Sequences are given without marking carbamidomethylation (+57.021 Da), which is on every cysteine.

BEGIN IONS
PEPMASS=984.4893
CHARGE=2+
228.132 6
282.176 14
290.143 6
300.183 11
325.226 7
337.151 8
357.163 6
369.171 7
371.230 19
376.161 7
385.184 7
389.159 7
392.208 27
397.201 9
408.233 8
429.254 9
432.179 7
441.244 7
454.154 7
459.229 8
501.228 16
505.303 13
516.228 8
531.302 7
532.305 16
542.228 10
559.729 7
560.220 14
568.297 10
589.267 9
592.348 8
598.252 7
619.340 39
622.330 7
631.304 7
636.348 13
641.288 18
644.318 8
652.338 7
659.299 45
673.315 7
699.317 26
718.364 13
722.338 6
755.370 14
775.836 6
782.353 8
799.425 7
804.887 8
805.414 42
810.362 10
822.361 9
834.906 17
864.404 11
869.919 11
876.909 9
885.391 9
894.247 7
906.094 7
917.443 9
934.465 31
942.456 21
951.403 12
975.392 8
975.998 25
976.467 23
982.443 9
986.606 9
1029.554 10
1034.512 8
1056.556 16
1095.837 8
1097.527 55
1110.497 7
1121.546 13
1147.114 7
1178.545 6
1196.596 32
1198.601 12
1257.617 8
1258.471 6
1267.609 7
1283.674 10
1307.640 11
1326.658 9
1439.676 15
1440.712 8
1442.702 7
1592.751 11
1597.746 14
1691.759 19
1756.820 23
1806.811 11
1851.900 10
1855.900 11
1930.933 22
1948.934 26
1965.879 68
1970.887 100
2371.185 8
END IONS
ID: LVSAGTDGAVYEWNLSTGK
How sure: confident
Theoretical neutral mass: 1966.9636 Da
Share of listed intensity explained: 26%
Bond coverage: 12 of 18
Protein match: Cilia- and flagella-associated protein 57 (Cfap57, Q9D180)
Location: 526-544
Neutral mass: 1966.964 Da
Order not fixed by the main ion series: L1-S3, G5-T6, S16-K19
What each peak is: 392.208 y4, 505.303 y5, 619.340 y6, 805.414 y7, 934.465 y8, 1097.527 y9, 1196.596 y10, 1267.609 y11, 1439.676 y13, 1597.746 y15, 834.906 y16^2, 371.230 b4, 644.318 b7, 1034.512 b11, 917.443 y8-NH3, 1307.640 y12-NH3, 282.176 b3-H2O, 228.132 int(GAV)

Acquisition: Taxonomy: Mus musculus. The sample: material: sperm from caudal epididymis; time: 8 weeks old; multiplexed genotypes: Tmem232 knockout and wild type. Digestion enzyme: trypsin. Instrument: timsTOF Pro. Where isotope peaks gave a fragment's charge, it was converted to its singly charged m/z.